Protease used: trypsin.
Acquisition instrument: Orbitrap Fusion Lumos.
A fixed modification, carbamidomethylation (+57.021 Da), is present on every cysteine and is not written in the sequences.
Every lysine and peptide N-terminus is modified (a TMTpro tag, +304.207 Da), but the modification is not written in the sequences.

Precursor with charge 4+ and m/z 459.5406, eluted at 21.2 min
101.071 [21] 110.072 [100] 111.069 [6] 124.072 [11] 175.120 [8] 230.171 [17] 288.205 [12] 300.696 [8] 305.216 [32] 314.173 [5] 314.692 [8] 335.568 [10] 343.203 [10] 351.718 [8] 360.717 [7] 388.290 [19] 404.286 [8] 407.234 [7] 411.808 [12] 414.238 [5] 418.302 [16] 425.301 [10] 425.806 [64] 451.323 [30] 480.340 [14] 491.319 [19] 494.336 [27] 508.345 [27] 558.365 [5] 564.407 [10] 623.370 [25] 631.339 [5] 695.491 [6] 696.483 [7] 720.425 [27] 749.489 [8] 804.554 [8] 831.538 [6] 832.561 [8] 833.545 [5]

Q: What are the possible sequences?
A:
1. LKHQPDGK (99%)

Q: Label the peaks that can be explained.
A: 101.071 = immonium Q, 110.072 = immonium H, 305.216 = tag ion, 360.717 = y4++, 418.302 = b1, 425.806 = b2++, 451.323 = y1, 491.319 = y2-NH3, 494.336 = b3++, 508.345 = y2, 558.365 = b4++, 623.370 = y3, 720.425 = y4